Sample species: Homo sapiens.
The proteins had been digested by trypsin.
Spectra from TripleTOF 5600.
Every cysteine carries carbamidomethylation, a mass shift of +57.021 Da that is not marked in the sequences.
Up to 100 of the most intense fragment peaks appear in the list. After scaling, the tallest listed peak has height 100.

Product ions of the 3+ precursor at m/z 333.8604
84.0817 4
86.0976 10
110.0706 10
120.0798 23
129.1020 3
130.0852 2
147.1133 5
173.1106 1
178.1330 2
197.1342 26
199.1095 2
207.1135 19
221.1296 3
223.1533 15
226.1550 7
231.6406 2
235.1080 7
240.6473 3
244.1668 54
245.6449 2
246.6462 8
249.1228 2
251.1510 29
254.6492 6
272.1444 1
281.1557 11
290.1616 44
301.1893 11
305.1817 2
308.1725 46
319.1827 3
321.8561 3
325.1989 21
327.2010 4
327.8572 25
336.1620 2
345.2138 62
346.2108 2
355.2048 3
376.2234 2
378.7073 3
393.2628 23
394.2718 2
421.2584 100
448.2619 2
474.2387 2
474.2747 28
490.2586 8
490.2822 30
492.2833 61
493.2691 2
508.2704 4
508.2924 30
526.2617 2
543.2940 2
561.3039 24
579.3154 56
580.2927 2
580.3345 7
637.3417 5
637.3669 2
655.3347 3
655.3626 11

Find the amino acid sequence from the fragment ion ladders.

In neutral form, the 3+ precursor at m/z 333.8604 has a mass of 998.559 Da.

y-ion ladder, read starting at the C-terminus, from H2O plus a proton (19.018):
y1 147.1133: +128.0955 = K
y2 244.1668: +97.0535 = P
y3 345.2138: +101.0470 = T
y4 492.2833: +147.0695 = F
y5 579.3154: +87.0321 = S
Subtracting the last y ion from MH+: 420.25 = an unresolved gap

Here is the b series, read from the N-terminus and starting from a proton (1.007):
b2 251.1510: +250.1437 = a gap (could be H + L/I, in either order)
b3 308.1725: +57.0215 = G
b4 421.2584: +113.0859 = L/I
b5 508.2924: +87.0340 = S
b6 655.3626: +147.0702 = F
From the final b ion to the full peptide (MH+, water subtracted): 326.19 = an unresolved gap

Sequence with mass gaps: <250.1437>GLSFTPK. Each L may be isoleucine.

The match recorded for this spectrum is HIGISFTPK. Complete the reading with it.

250.1437 = HI (calculated 250.143)
The whole peptide comes to 998.555 Da, against 998.559 measured.

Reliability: 0.99
Fragment annotation: immonium K-NH3 = 84.0817; immonium L/I = 86.0976; immonium H = 110.0706; immonium F = 120.0798; y1-H2O = 129.1020; y1-NH3 = 130.0852; y1 = 147.1133; y3^2 = 173.1106; internal TP = 199.1095; internal SF-CO = 207.1135; internal FT-CO = 221.1296; a2 = 223.1533; y2-H2O = 226.1550; internal SF = 235.1080; y2 = 244.1668; b5-H2O^2 = 245.6449; y4^2 = 246.6462; internal FT = 249.1228; b2 = 251.1510; b5^2 = 254.6492; y5-H2O^2 = 281.1557; y5^2 = 290.1616; b3 = 308.1725; y3-H2O = 327.2010; precursor-H2O^3 = 327.8572; y3 = 345.2138; b7^2 = 378.7073; a4 = 393.2628; b4 = 421.2584; y4-H2O = 474.2747; b5-H2O = 490.2822; y4 = 492.2833; b5 = 508.2924; y5-H2O = 561.3039; y5 = 579.3154; b6-H2O = 637.3417; b6 = 655.3626